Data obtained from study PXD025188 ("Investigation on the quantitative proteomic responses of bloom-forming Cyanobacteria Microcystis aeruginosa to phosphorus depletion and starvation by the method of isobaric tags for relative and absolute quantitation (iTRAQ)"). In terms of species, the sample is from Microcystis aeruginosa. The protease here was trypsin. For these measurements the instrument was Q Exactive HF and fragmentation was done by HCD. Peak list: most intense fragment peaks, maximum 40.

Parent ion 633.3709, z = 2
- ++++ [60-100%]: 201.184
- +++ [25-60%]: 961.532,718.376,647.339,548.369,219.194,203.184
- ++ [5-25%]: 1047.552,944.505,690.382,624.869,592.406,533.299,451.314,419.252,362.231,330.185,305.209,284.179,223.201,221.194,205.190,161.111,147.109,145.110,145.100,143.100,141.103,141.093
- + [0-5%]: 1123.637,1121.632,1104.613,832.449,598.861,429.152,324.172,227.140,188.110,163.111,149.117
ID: (itraq8)-GGNNAPK(itraq8)
Assignment confidence: 99%
Runners-up: none
Modified residues: an iTRAQ 8-plex tag on the N-terminus and an iTRAQ 8-plex tag on K7
Calculated mass: 1264.7349 Da
Precursor mass error: -6.0 ppm
Intensity explained: 34%
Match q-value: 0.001
Source protein: RNA-binding protein (MAE_02510, B0JM56)
Species: Microcystis aeruginosa
Order taken from the database: none
Fragment matches:
305.21	intact tag
362.23	b1+
419.25	b2+
451.31	y1+
533.30	b3+
548.37	y2+
624.87	precursor-NH3++
647.34	b4+
690.38	a5+
718.38	b5+